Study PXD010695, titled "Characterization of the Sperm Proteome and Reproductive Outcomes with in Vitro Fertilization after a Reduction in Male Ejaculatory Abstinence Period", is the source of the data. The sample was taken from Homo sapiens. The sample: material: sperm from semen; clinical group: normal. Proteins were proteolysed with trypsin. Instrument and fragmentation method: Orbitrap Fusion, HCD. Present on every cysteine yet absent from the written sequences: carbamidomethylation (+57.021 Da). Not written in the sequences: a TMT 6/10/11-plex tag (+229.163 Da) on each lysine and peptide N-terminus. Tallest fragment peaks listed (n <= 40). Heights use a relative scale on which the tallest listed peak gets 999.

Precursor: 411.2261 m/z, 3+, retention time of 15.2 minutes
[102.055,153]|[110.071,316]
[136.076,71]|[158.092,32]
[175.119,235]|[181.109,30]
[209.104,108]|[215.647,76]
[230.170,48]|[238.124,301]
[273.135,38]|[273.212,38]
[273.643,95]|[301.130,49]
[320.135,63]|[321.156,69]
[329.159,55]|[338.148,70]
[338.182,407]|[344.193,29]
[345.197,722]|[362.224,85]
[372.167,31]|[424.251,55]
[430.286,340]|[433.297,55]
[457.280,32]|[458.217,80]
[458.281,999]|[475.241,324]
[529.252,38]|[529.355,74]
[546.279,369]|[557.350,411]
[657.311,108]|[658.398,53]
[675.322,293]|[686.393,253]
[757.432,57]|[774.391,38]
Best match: DIVEAHYR
Confidence: 0.99
PTMs: only the fixed ones | Matched intensity: 94% | Bonds covered: 7 of 7 | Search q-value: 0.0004 | Protein match: Glutamine synthetase (GLUL, P15104) | Residues: 174-181 | Protein's organism: Homo sapiens | Neutral mass: 1230.656 Da | Order not fixed by the main ion series: none
Peak assignments: 175.12 [y1+], 338.18 [y2+], 475.24 [y3+], 238.12 [y3++], 546.28 [y4+], 273.64 [y4++], 675.32 [y5+], 774.39 [y6+], 345.20 [b1+], 458.28 [b2+], 557.35 [b3+], 686.39 [b4+], 757.43 [b5+], 158.09 [y1-NH3+], 321.16 [y2-NH3+], 458.22 [y3-NH3+], 529.25 [y4-NH3+], 657.31 [y5-H2O+], 329.16 [y5-H2O++], 430.29 [a2+], 529.36 [a3+], 658.40 [a4+], 181.11 [internal AH-CO], 209.10 [internal AH], 273.14 [internal HY-CO], 301.13 [internal HY], 320.14 [internal EAH-H2O], 338.15 [internal EAH], 372.17 [internal AHY], 102.06 [imm(E)], 110.07 [imm(H)], 136.08 [imm(Y)], 230.17 [cleaved tag]